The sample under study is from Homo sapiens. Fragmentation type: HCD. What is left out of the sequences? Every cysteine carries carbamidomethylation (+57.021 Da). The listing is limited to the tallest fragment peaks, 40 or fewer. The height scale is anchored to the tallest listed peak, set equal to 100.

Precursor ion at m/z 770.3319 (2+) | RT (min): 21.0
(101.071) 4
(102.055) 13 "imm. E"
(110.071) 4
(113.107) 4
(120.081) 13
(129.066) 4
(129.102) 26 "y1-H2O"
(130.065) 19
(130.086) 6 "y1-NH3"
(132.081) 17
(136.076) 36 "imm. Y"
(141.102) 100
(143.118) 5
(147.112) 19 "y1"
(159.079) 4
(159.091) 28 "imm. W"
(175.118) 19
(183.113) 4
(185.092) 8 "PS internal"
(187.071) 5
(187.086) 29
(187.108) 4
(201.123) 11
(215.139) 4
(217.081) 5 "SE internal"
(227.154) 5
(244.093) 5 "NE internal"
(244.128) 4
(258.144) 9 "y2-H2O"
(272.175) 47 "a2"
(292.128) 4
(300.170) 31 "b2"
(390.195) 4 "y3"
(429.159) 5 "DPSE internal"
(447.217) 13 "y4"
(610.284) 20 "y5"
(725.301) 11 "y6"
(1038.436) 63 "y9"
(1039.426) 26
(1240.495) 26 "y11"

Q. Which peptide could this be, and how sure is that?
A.
- LWSDPSEDYGNEK, 99%

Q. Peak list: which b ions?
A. b2.